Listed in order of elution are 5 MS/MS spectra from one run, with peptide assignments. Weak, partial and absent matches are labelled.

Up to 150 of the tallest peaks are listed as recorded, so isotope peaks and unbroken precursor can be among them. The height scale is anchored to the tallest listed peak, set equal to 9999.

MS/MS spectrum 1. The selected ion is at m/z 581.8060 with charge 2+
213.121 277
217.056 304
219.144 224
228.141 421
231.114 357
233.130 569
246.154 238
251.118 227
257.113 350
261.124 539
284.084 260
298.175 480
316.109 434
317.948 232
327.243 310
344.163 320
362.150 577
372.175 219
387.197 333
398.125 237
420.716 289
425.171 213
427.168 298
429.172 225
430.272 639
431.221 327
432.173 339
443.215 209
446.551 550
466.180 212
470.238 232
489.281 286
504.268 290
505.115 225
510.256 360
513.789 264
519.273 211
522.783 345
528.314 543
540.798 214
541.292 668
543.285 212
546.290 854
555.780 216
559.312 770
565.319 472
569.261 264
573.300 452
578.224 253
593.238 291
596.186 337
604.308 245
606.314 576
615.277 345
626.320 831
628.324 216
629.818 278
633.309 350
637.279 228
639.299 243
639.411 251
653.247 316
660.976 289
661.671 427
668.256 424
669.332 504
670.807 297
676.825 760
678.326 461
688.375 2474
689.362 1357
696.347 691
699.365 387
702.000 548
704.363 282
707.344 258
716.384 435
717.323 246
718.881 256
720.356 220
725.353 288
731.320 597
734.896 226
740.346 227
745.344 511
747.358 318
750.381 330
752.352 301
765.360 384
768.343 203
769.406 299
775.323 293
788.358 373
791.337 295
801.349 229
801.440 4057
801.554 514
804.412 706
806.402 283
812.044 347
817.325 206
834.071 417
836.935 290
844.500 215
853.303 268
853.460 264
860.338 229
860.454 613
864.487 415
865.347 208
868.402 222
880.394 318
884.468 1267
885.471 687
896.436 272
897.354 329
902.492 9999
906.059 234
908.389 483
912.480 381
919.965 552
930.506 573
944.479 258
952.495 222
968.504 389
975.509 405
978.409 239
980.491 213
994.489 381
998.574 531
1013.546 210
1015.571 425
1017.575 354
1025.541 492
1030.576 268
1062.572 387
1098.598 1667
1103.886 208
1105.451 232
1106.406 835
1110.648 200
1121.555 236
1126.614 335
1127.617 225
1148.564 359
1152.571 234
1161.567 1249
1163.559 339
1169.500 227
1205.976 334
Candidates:
  M[Oxidation]ITIEEALAR (99%)
Chemical formula: C49H87N13O17S
Precursor mass error: -7.7 ppm
Bonds covered: 7 of 9
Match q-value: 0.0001
Observed mass: 1161.597 Da
Marked peaks: 246.154 y2 | 430.272 y4 | 559.312 y5 | 688.375 y6 | 801.440 y7 | 902.492 y8 | 1015.571 y9 | 261.124 b2 | 604.308 b5 | 884.468 y8-H2O | 298.175 b3-CH4SO | 344.163 b3-H2O | 853.460 b8-CH4SO | 233.130 a2 | 573.300 precursor-NH3++ | 372.175 int(IEE) | 885.471 y8-H2O M+1

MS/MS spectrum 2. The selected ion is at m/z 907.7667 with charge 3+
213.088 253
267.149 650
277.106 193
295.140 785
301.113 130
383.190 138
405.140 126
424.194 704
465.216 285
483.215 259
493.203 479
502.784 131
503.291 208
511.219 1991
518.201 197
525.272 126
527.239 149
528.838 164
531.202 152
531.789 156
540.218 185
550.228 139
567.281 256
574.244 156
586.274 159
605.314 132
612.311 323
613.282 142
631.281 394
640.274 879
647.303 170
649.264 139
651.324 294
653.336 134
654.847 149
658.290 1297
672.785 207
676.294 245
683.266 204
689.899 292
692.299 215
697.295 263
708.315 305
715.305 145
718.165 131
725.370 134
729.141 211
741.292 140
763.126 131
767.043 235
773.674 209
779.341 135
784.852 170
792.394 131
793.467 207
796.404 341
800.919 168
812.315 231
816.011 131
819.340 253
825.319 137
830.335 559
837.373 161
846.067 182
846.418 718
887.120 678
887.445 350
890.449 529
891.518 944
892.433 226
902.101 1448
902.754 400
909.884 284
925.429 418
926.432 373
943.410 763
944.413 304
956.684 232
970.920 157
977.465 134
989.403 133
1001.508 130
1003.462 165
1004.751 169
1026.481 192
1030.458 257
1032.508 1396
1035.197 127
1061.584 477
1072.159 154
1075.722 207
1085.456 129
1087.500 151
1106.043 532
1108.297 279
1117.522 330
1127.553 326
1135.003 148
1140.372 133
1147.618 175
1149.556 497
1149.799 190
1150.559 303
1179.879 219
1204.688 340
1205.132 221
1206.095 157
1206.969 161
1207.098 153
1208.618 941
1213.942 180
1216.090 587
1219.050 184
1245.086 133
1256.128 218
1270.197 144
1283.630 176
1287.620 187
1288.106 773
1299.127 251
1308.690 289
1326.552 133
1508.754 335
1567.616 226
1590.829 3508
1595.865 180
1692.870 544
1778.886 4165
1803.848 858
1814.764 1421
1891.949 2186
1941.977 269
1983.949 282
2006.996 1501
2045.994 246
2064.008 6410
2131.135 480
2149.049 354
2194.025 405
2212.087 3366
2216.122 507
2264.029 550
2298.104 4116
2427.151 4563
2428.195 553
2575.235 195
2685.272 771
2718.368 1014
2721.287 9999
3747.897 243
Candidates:
  M[Oxidation]YIHPDSPATGEQWM[Oxidation]SKVVTFHK (60%)
Observed mass: 2720.278 Da
Marked peaks: 2064.008 y18 | 1032.508 y18++ | 2298.104 y20 | 1149.556 y20++ | 1206.095 y21++ | 1287.620 y22++ | 424.194 b3 | 658.290 b5 | 2575.235 b22 | 1288.106 b22++ | 267.149 y2-NH3 | 2045.994 y18-H2O | 902.101 precursor-NH3+++ | 2721.287 precursor

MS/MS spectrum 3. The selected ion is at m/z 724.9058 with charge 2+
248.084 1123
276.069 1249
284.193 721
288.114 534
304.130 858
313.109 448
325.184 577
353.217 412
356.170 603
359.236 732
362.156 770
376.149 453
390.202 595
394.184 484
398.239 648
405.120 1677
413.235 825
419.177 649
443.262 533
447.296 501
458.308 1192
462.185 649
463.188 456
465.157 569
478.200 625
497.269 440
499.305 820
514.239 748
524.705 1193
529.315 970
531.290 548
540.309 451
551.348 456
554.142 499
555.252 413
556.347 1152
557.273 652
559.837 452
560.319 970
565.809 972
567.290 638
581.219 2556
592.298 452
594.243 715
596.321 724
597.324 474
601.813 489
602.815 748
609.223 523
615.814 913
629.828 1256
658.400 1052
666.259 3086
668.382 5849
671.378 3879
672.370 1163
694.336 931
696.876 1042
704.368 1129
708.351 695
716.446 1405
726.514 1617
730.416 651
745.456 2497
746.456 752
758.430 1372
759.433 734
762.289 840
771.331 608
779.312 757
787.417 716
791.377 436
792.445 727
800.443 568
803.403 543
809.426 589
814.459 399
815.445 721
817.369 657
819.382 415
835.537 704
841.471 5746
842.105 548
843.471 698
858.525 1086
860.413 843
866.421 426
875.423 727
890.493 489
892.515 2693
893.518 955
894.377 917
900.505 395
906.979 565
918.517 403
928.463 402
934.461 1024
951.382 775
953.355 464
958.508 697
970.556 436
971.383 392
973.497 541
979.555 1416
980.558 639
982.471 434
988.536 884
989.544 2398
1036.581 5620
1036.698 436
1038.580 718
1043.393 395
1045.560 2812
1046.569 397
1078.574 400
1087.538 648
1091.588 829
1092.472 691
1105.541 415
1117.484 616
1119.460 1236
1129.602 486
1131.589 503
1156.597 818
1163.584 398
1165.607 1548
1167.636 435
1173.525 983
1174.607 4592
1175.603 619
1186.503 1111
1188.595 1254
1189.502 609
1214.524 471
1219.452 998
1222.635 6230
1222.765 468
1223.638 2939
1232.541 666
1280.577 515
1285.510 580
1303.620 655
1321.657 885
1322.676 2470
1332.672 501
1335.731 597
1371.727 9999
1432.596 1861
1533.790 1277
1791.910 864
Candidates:
  ILGEGSFSTVVLAR (99%)
Chemical formula: C65H109N17O20
Precursor mass error: -4.4 ppm
Bonds covered: 10 of 13
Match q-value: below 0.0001
Observed mass: 1447.797 Da
Marked peaks: 359.236 y3 | 458.308 y4 | 745.456 y7 | 892.515 y8 | 979.555 y9 | 1036.581 y10 | 1165.607 y11 | 1222.635 y12 | 1335.731 y13 | 284.193 b3 | 413.235 b4 | 704.368 b7 | 791.377 b8 | 602.815 y12-H2O++ | 973.497 b10-H2O | 746.456 y7 M+1 | 893.518 y8 M+1 | 980.558 y9 M+1 | 1223.638 y12 M+1

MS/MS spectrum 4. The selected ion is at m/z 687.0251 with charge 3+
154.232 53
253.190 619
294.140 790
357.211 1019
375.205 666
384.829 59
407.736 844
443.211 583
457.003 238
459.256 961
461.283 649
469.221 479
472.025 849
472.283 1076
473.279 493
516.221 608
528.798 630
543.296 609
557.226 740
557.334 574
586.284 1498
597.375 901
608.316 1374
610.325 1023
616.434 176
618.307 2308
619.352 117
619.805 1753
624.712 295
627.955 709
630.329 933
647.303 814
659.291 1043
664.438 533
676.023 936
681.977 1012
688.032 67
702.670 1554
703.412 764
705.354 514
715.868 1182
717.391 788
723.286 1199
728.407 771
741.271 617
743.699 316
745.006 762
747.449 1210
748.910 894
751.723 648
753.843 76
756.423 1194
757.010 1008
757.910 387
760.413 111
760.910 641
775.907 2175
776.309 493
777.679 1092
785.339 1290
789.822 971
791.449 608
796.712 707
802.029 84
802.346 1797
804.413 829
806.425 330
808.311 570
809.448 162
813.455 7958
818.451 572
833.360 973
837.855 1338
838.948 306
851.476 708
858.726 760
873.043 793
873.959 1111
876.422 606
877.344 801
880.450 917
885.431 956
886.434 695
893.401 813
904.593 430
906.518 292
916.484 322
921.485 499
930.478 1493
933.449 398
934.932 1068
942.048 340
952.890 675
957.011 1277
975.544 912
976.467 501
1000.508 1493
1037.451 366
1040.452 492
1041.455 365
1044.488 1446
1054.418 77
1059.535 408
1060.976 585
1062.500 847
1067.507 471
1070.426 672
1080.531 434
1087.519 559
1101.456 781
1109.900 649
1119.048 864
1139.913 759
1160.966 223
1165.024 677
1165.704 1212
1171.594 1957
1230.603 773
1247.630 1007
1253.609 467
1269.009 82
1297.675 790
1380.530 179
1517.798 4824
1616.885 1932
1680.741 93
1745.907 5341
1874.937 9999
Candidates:
  ALEEVPIHIEDPPFPSLR (90%)
Chemical formula: C95H147N23O28
Precursor mass error: -12.2 ppm
Bonds covered: 7 of 17
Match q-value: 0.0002
Observed mass: 2058.053 Da
Marked peaks: 472.283 y4 | 619.352 y5 | 813.455 y7 | 1517.798 y13 | 1745.907 y15 | 1874.937 y16 | 443.211 b4 | 461.283 int(PIHI) | 705.354 int(PIHIED)

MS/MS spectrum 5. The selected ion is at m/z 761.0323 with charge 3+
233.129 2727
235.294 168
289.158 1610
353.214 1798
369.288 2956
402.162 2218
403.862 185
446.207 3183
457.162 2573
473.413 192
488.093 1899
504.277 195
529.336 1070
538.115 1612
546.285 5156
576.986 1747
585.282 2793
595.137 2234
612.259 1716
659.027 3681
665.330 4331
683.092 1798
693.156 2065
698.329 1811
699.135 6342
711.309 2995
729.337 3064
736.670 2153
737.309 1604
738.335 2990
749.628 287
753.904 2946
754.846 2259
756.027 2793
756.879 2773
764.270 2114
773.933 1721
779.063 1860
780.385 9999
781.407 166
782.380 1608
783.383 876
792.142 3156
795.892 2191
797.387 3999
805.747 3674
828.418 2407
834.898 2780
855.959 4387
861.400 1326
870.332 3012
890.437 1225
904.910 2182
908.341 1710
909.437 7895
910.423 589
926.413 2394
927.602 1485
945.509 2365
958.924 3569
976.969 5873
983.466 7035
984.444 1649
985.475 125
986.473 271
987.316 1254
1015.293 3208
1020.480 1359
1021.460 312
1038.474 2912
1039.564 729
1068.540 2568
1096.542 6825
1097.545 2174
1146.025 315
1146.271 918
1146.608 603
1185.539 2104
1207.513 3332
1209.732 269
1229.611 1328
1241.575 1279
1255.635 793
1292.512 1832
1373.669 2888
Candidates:
  [Gln->pyro-Glu]-QLPFRGDEGIFEESFIEER (90%)
Chemical formula: C103H149N25O34
Precursor mass error: +2.3 ppm
Bonds covered: 7 of 18
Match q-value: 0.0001
Observed mass: 2280.075 Da
Marked peaks: 546.285 y4 | 780.385 y6 | 909.437 y7 | 1038.474 y8 | 1185.539 y9 | 797.387 b7 | 983.466 b9 | 1096.542 b10 | 446.207 y7-H2O++ | 1020.480 y8-H2O | 1021.460 y8-NH3 | 665.330 b6-NH3 | 1068.540 a10 | 1097.545 b10 M+1

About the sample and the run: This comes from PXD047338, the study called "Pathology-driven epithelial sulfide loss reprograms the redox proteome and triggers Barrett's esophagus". Organism: Homo sapiens. The study examines protein persulfidation and total proteome changes in esophageal epithelium across healthy squamous, reflux-exposed (GERD) and metaplastic (Barrett's esophagus) tissue from patients. Experimental models altering hydrogen sulfide levels are also used. Experimental condition: material: esophageal biopsy. Proteolytic enzyme: trypsin. Data acquired on timsTOF Pro 2.